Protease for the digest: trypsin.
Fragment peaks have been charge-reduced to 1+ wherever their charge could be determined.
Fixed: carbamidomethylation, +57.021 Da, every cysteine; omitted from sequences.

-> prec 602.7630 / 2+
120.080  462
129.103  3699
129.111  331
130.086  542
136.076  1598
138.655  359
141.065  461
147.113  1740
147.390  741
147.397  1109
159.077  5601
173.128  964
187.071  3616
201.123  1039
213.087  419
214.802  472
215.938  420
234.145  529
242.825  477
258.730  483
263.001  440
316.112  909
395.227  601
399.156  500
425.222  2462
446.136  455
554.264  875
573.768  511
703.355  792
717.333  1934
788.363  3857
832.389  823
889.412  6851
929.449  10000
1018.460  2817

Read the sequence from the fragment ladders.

For the precursor at m/z 602.7630 in charge state 2+, the neutral mass is 1203.511 Da.

y series, C-terminal residue first, counted from water plus a proton (19.018):
y1 147.113: +128.095 = K
y3 425.222: +278.109 = possibly D + Y, or F + M (order not shown)
y4 554.264: +129.042 = E
y5 717.333: +163.069 = Y
y6 788.363: +71.030 = A
y7 889.412: +101.049 = T
y8 1018.460: +129.048 = E
Intact peptide (MH+) less the final y ion: 186.06 = possibly A + D, or E + G (order not shown)

b series, read from the N-terminus, beginning at a proton (1.007):
b(n) 187.071: +186.064 = possibly W, or A + D, or E + G (order not shown)
b(n) 316.112: +129.041 = E

The steps fix [gap 186.064]ETAYE[gap 278.109]K, where a mass stands for residues that they leave open.

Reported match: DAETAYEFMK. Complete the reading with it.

Gap 186.064 -> DA (186.064)
Gap 278.109 -> FM (278.109)
Calculated mass 1203.512 Da; observed 1203.511 Da.

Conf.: 0.99
Fragment annotation:
- 147.113: y1
- 425.222: y3
- 554.264: y4
- 717.333: y5
- 788.363: y6
- 889.412: y7
- 1018.460: y8
- 187.071: b2
- 316.112: b3
- 129.103: y1-H2O
- 130.086: y1-NH3
- 399.156: b4-H2O
- 159.077: a2
- 120.080: imm. F
- 136.076: imm. Y